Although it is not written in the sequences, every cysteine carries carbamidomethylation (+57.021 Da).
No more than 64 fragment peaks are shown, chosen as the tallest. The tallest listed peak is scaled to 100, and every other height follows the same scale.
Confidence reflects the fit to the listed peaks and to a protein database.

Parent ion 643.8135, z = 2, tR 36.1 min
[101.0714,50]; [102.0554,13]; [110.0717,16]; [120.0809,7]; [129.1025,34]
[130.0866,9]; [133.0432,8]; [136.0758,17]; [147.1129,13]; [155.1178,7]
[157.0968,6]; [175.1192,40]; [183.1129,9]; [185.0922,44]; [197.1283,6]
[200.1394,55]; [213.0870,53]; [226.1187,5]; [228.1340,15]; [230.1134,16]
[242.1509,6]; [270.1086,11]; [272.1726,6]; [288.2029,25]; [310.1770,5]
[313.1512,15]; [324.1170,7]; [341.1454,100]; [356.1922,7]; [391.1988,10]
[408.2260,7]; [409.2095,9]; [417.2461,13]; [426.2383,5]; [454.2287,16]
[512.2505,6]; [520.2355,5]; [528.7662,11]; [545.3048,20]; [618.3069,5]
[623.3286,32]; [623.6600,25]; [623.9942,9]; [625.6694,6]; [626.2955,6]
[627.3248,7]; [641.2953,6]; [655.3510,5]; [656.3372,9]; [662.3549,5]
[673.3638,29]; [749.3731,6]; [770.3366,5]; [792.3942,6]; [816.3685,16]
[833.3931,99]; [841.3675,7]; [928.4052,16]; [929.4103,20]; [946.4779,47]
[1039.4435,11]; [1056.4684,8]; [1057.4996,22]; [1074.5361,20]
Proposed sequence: (+26)-ADQLCQQELR
Confidence: 0.90
Modified residues: an acetaldehyde adduct on the N-terminus
Calculated mass: 1285.6085 Da
Matched intensity: 57%
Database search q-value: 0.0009
Assigned peaks: imm. Q (101.07) | imm. E (102.06) | imm. C(cam) (133.04) | y1 (175.12) | a2 (185.09) | b2 (213.09) | internal-QL (242.15) | y2 (288.20) | a3 (313.15) | b3-NH3 (324.12) | b3 (341.15) | y3 (417.25) | b4 (454.23) | y8-H2O(2+) (528.77) | y4 (545.30) | y5-H2O (655.35) | y5-NH3 (656.34) | y5 (673.36) | y6-NH3 (816.37) | y6 (833.39) | y7 (946.48) | y8 (1074.54)

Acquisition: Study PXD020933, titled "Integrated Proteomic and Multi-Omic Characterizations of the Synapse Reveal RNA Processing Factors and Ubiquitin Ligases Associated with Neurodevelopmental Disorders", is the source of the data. The study's record names Homo sapiens and Mus musculus. Sample details: strain: hiPSC-derived induced neurons; material: induced neurons; time: 3 weeks; extract: postsynaptic density fraction. Digestion protease: trypsin. The instrument in this experiment was Q Exactive; ions were fragmented by HCD.